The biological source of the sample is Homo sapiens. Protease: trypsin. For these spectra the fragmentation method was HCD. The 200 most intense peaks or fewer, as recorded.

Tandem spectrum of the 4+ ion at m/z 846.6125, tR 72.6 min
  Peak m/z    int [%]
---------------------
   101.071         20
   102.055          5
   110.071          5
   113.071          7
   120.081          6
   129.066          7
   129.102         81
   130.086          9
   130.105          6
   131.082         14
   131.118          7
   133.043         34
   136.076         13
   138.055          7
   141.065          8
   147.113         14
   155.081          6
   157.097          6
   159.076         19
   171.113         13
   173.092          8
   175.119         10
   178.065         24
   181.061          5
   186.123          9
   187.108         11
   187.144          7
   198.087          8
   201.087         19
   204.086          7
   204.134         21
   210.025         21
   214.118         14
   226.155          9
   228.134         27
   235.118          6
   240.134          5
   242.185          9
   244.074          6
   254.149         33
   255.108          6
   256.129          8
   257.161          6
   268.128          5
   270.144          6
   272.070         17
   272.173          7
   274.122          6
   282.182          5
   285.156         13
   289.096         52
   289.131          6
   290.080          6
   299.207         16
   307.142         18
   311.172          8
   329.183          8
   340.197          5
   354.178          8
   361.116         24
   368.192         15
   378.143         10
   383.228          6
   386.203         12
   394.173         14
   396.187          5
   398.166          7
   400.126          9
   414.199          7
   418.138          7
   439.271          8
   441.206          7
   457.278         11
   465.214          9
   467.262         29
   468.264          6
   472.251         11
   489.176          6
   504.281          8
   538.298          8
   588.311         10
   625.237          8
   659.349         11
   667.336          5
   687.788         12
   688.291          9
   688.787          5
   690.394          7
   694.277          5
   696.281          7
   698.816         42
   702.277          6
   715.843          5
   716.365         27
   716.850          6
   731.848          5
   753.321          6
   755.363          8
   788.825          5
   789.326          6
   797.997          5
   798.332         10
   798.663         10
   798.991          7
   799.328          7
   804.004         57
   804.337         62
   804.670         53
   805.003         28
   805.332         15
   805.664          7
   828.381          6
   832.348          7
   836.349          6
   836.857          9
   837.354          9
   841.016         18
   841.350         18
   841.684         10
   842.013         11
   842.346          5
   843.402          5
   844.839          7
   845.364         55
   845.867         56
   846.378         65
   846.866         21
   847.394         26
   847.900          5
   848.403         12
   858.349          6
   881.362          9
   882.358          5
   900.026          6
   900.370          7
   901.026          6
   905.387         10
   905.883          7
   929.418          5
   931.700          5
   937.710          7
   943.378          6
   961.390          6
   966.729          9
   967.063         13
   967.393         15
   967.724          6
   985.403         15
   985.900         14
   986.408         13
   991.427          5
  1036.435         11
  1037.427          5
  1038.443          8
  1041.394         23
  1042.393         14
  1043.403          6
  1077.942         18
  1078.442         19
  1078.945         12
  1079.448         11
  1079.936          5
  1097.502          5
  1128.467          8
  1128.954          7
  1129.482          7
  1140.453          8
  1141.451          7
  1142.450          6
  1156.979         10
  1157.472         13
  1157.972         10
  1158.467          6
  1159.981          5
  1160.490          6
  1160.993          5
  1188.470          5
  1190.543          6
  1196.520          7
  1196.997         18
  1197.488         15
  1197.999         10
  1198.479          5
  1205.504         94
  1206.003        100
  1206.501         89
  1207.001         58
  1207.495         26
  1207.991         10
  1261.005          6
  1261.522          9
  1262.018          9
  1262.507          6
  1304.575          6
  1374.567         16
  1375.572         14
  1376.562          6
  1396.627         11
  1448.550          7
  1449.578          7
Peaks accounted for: 147.113 = y1 +K | 307.142 = y2 +C(cam) | 394.173 = y3 +S | 465.214 = y4 +A | 625.237 = y5 +C(cam) | 696.281 = y6 +A | 881.362 = y8 +GQ | 1041.394 = y9 +C(cam) | 1140.453 = y10 +V | 1374.567 = y12 +PH | 687.788 = y12++ | 905.387 = y15++ +FC(cam)K | 985.403 = y16++ +C(cam) | 1077.942 = y18++ +GQ | 1128.467 = y19++ +T | 1156.979 = y20++ +G | 1205.504 = y21++ +P | 804.004 = y21+++ | 900.026 = y23+++ +C(cam)Q | 1449.578 = y25++ +AE | 966.729 = y25+++ | 159.076 = b2 +GT | 329.183 = b4 +LG | 386.203 = b5 +G | 129.102 = y1-H2O | 130.086 = y1-NH3 | 289.131 = y2-H2O | 1196.997 = y21-NH3++ | 141.065 = b2-H2O | 254.149 = b3-H2O | 311.172 = b4-H2O | 368.192 = b5-H2O | 467.262 = b6-H2O | 538.298 = b7-H2O | 667.336 = b8-H2O | 1396.627 = b15-NH3 | 131.082 = a2 | 155.081 = int(PG) | 157.097 = int(GV) | 171.113 = int(LG) | 173.092 = int(AE-CO) | 201.087 = int(AE) | 214.118 = int(GGV) | 226.155 = int(KP) | 228.134 = int(LGG) | 235.118 = int(PH) | 256.129 = int(PGT) | 272.070 = int(EC(cam)-H2O) | 285.156 = int(GGVA) | 289.096 = int(C(cam)Q) | 290.080 = int(EC(cam)) | 361.116 = int(AEC(cam)) | 400.126 = int(EC(cam)Q-H2O) | 418.138 = int(EC(cam)Q) | 441.206 = int(PGTGQ) | 489.176 = int(AEC(cam)Q) | 101.071 = imm(Q) | 102.055 = imm(E) | 110.071 = imm(H) | 120.081 = imm(F) | 133.043 = imm(C(cam)) | 130.105 = y1-H2O isotope | 468.264 = b6-H2O isotope | 688.291 = y12++ isotope | 688.787 = y12++ 2nd isotope | 804.337 = y21+++ isotope | 804.670 = y21+++ 2nd isotope | 805.003 = y21+++ 3rd isotope | 882.358 = y8 isotope | 905.883 = y15++ isotope | 967.063 = y25+++ isotope | 967.393 = y25+++ 2nd isotope | 967.724 = y25+++ 3rd isotope | 985.900 = y16++ isotope | 986.408 = y16++ 2nd isotope | 1042.393 = y9 isotope | 1043.403 = y9 2nd isotope | 1078.442 = y18++ isotope | 1078.945 = y18++ 2nd isotope | 1079.448 = y18++ 3rd isotope | 1141.451 = y10 isotope | 1142.450 = y10 2nd isotope | 1157.472 = y20++ isotope | 1157.972 = y20++ 2nd isotope | 1158.467 = y20++ 3rd isotope | 1206.003 = y21++ isotope | 1206.501 = y21++ 2nd isotope | 1207.001 = y21++ 3rd isotope | 1375.572 = y12 isotope
Hits:
1. GTLGGVAEC(cam)QPGTGQC(cam)FC(cam)KPHVC(cam)GQAC(cam)ASC(cam)K via the M+1 peak | 90%
Modified residues: carbamidomethylation on C9, carbamidomethylation on C16, carbamidomethylation on C18, carbamidomethylation on C23, carbamidomethylation on C27 and carbamidomethylation on C30 | Theoretical neutral mass: 3381.4240 Da | Bond coverage: 21 of 30 | Protein's organism: Homo sapiens | Stretches of unproven order: G1-T2, L3-G4, A7-E8, C9-Q10, G14-Q15, F17-K19, P20-H21, G24-Q25